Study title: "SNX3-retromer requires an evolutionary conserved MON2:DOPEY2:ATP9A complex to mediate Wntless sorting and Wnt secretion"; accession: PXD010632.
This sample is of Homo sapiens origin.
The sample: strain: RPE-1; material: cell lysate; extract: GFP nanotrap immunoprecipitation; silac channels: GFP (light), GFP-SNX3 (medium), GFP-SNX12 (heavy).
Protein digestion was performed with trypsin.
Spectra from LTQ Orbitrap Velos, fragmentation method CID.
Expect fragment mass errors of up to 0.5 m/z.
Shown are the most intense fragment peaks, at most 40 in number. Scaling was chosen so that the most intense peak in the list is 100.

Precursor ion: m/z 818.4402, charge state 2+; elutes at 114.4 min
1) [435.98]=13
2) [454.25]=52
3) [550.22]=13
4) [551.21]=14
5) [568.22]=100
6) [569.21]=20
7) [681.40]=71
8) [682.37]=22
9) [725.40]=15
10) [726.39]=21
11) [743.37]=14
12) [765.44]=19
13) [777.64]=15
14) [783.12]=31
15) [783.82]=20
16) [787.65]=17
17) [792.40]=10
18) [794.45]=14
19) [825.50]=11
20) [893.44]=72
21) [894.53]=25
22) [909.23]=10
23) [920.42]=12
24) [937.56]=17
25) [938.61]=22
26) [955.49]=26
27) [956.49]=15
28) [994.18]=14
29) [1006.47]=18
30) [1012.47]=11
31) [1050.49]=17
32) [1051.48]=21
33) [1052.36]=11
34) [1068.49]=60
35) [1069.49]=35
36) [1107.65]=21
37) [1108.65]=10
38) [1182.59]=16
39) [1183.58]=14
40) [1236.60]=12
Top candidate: GDNLETLVLLNPSDK(+8.01) - 0.99
Formula: C64[13C]6H118N16[15N]2O26
Calculated monoisotopic mass: 1634.8607 Da
Precursor error: +3.2 ppm
Share of listed intensity explained: 74%
Protein match: Microtubule-associated protein 1S (MAP1S, Q66K74)
Position in protein: 82-96
Protein's organism: Homo sapiens
Observed mass: 1634.866 Da
Matched peaks:
| m/z | ion |
|---|---|
| 454.25 | y4 |
| 550.22 | y5-H2O |
| 551.21 | y5-NH3 |
| 568.22 | y5 |
| 569.21 | y5 13C |
| 681.40 | y6 |
| 682.37 | y6 13C |
| 725.40 | b7-H2O |
| 743.37 | b7 |
| 794.45 | y7 |
| 893.44 | y8 |
| 894.53 | y8 13C |
| 955.49 | b9 |
| 956.49 | b9 13C |
| 1006.47 | y9 |
| 1050.49 | b10-H2O |
| 1051.48 | b10-NH3 |
| 1052.36 | b10-NH3 13C |
| 1068.49 | b10 |
| 1069.49 | b10 13C |
| 1107.65 | y10 |
| 1108.65 | y10 13C |
| 1182.59 | b11 |
| 1183.58 | b11 13C |
| 1236.60 | y11 |